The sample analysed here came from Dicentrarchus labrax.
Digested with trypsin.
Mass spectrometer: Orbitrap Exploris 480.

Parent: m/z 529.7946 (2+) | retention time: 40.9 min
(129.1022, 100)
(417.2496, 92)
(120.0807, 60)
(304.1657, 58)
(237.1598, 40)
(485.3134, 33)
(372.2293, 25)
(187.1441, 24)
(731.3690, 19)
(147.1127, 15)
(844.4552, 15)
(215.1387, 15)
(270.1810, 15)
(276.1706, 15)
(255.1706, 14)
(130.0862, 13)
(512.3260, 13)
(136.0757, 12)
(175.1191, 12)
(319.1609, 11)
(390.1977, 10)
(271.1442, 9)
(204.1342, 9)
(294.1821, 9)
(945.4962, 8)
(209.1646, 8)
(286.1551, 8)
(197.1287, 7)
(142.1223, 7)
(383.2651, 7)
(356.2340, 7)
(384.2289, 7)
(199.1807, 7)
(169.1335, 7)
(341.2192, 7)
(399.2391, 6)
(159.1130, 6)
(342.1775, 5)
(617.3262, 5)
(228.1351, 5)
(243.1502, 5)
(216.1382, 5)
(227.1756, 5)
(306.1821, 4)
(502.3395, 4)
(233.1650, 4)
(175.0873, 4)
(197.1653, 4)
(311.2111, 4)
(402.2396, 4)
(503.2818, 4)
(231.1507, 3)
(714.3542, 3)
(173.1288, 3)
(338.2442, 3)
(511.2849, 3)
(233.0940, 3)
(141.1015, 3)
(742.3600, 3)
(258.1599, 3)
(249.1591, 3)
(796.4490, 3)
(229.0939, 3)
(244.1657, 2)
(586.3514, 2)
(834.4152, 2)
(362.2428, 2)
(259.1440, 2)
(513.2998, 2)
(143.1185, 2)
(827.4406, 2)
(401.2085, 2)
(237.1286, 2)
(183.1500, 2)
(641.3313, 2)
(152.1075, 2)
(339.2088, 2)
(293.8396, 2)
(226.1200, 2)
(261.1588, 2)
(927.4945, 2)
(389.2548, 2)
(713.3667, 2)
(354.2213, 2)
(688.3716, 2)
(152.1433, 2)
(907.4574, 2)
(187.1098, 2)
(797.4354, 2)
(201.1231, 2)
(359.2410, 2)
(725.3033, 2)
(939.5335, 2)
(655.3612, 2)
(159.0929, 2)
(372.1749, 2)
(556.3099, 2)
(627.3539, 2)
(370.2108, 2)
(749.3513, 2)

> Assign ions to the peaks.
147.11 → y1 +K
204.13 → y2 +G
319.16 → y3 +N(deam)
390.20 → y4 +A
503.28 → y5 +L
617.33 → y6 +N
731.37 → y7 +N
844.46 → y8 +I
945.50 → y9 +T
215.14 → b2 +LT
556.31 → b5 +INN
129.10 → y1-H2O
130.09 → y1-NH3
187.11 → y2-NH3
927.49 → y9-H2O
197.13 → b2-H2O
187.14 → a2

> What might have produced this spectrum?
LTINNLAN(deam)GK (confidence 99%)